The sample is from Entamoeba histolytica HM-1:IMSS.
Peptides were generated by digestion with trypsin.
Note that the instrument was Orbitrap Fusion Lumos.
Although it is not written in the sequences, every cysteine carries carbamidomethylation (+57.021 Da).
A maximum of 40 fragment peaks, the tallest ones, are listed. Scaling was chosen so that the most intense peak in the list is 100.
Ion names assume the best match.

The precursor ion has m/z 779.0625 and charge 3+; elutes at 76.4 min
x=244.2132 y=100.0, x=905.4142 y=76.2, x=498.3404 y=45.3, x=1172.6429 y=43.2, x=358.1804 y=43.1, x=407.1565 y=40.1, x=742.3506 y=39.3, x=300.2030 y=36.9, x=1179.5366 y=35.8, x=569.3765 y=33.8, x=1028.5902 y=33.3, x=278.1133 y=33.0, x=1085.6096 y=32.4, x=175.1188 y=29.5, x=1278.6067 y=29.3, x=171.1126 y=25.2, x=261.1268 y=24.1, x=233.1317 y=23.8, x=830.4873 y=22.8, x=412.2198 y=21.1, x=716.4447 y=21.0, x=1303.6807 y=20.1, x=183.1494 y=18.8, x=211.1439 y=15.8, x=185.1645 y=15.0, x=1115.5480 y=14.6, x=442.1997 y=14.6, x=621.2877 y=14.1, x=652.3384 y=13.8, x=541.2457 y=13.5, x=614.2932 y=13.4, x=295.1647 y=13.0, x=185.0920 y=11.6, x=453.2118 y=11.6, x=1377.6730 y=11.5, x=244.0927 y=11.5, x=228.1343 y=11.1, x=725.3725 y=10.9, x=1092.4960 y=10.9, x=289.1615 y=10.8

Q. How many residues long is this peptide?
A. Residues: 21.

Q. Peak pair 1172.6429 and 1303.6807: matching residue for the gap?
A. gap=131.0378; residue=methionine (M); residue mass=131.0405

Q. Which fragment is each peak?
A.
175.1188	y1 +R
498.3404	y4 +PLI
569.3765	y5 +A
716.4447	y6 +F
830.4873	y7 +N
1028.5902	y9 +PT
1085.6096	y10 +G
1172.6429	y11 +S
1303.6807	y12 +M
652.3384	y12++
278.1133	b2 +YN
407.1565	b3 +E
621.2877	b5 +IT
412.2198	internal-PSVQ

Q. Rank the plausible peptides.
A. YNEITPSVQMSGPTNFAPLIR, 0.99

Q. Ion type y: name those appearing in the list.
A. y1, y4, y5, y6, y7, y9, y10, y11 and y12.

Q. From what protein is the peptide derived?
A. Uncharacterized protein (EHI_137110, C4M5Y9), residues 139 to 159.

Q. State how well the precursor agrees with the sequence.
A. The calculated value is m/z 779.0632, and the resulting error is -0.9 ppm.

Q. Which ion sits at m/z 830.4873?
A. m/z: 830.4873 | Ion: y7 | Description: the last 7 residues (NFAPLIR), charge 1+